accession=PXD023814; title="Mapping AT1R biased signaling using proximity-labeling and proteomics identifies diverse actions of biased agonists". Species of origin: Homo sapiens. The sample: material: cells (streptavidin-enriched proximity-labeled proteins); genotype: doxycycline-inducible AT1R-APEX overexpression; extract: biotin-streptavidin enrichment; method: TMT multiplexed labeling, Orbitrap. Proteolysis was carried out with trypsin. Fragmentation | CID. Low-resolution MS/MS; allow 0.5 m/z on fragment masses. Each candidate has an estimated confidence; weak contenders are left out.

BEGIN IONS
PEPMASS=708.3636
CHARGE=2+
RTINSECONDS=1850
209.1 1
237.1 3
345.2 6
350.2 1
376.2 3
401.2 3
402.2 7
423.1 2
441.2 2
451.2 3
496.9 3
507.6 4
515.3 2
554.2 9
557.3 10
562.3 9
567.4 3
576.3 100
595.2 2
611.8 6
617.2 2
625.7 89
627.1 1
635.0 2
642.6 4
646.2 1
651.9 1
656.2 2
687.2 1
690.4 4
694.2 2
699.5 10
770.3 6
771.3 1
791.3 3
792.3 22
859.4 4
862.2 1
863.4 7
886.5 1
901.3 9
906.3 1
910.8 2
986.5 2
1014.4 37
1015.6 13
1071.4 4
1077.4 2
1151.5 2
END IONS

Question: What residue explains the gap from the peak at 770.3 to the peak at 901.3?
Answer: The gap comes to 131.0. The residue that fits is methionine (M), residue mass 131.0.

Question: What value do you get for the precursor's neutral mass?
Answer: 1414.713 Da, the result of (m/z minus 1.00728) times 2.

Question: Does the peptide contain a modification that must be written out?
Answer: Yes; a TMT 6/10/11-plex tag on the N-terminus.

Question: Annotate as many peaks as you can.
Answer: 402.2 -> y3 +HVF | 859.4 -> y7 | 1071.4 -> y9 +PD | 345.2 -> b1 +(tmt)-D | 557.3 -> b3 +PD | 770.3 -> b5 +VN | 901.3 -> b6 +M | 1014.4 -> b7 +L | 576.3 -> b8^2+ +H | 625.7 -> b9^2+ +V | 699.5 -> precursor-H2O^2+ | 771.3 -> b5 isotope | 1015.6 -> b7 isotope

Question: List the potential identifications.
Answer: (tmt)-DPDVNMLHVF
Certainty: 0.99
Runners-up: none close

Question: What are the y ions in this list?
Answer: y3, y7 and y9.

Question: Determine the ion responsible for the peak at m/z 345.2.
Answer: For m/z 345.2, the assignment is b1: the first residue (D), charge 1+.

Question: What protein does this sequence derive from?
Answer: Acyl-CoA 6-desaturase (FADS2, O95864), residues 230 to 239.